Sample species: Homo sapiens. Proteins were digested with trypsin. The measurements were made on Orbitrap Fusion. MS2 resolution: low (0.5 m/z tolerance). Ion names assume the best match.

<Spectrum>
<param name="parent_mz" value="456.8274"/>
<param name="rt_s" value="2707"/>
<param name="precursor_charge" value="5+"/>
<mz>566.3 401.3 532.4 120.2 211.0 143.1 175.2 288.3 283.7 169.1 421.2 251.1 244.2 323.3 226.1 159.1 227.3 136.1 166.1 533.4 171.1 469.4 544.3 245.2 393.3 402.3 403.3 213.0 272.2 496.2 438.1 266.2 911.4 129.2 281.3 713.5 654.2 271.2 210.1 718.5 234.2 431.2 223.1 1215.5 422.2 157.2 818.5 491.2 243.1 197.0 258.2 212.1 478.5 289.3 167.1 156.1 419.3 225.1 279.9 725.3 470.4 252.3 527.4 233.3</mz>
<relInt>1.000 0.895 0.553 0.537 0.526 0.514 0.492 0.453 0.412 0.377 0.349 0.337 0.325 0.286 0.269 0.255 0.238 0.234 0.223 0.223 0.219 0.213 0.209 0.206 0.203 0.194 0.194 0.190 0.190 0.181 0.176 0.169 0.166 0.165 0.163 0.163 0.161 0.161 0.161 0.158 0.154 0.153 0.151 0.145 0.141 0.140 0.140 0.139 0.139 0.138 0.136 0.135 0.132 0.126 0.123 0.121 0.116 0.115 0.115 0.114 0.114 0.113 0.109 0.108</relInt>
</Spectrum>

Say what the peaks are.
  175.2 y(1)
  288.3 y(2)
  401.3 y(3)
  532.4 y(4)
  323.3 y(5)++
  171.1 b(2)
  421.2 b(4)
  211.0 b(4)++
  911.4 b(8)
  527.4 b(10)++
  818.5 b(15)++
  271.2 y(2)-NH3
  266.2 b(3)-H2O
  143.1 a(2)
  136.1 imm(Y)
  402.3 y(3) isotope
  533.4 y(4) isotope

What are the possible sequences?
#1 AVIHPDYDAASHDQDIMLLR, high

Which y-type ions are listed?
y1, y2, y3, y4 and y5.

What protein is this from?
Kallikrein-6 (KLK6, Q92876), residues 92 to 111.

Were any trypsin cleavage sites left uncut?
No missed cleavages.